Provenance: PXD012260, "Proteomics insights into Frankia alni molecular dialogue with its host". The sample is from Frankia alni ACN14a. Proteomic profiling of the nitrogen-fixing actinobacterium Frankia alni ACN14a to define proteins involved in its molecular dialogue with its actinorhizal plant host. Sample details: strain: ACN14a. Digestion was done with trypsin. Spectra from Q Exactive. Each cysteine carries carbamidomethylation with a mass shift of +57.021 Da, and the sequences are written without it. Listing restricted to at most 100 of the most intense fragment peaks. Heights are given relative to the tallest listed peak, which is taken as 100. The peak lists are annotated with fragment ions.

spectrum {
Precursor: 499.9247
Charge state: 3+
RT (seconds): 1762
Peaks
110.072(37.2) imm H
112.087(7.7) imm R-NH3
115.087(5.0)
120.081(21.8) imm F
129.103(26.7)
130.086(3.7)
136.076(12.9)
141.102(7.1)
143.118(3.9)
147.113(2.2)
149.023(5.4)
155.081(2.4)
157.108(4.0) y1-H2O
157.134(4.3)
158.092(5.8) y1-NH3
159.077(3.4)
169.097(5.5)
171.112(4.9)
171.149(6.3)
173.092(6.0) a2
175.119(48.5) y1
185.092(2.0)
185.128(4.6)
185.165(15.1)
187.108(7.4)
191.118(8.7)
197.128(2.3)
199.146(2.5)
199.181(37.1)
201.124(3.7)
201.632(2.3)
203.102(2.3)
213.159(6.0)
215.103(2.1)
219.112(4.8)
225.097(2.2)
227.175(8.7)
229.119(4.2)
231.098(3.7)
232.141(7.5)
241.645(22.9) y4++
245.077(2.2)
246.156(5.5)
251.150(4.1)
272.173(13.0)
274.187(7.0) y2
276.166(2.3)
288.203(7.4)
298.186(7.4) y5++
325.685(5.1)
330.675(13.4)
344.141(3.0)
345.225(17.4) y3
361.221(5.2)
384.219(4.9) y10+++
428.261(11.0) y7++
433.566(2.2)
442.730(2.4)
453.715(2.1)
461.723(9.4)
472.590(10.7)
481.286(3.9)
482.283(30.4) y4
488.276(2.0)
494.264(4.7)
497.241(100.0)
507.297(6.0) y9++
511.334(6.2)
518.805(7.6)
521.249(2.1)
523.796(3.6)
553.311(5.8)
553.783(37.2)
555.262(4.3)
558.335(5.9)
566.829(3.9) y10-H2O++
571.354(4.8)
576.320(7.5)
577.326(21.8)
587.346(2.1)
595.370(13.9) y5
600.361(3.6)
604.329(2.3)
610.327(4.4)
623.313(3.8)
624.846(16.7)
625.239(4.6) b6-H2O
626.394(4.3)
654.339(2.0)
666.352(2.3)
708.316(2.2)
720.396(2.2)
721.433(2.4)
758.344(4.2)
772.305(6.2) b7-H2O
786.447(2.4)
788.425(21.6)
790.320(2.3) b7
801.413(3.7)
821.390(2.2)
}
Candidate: EAM[+15.9949]HSAFLLHAVR
Probability: 99%
Other candidates: n/a
Modifications: oxidation on M3
Chemical formula: C66H104N20O18S
Source protein: Methionine synthase (metH, Q0RU92)
Protein positions: 552-564
Stretches of unproven order: E1-M3, S5-A6